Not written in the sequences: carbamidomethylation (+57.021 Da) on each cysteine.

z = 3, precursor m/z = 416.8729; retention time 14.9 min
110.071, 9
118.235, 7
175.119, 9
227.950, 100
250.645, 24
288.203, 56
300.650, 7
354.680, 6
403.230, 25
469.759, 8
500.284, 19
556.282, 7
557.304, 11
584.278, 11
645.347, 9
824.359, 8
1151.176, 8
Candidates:
* M[+15.9949]TRAESGPDLR [0.99]
Chemical formula: C49H85N17O19S
Theoretical neutral mass: 1247.5928 Da
Precursor error: +3.2 ppm
Matched intensity: 45%
Cleavages seen: 5 of 10
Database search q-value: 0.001
Observed mass: 1247.597 Da
Matched peaks:
- y1, 175.119
- y4 2+, 250.645
- y2, 288.203
- y3, 403.230
- y4, 500.284
- y5, 557.304

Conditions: The study covers Mus musculus and Heterocephalus glaber. Recorded for this sample: extract: in-gel tryptic digest. Protease used: trypsin. Precursors were fragmented using HCD; instrument: Orbitrap Exploris 480.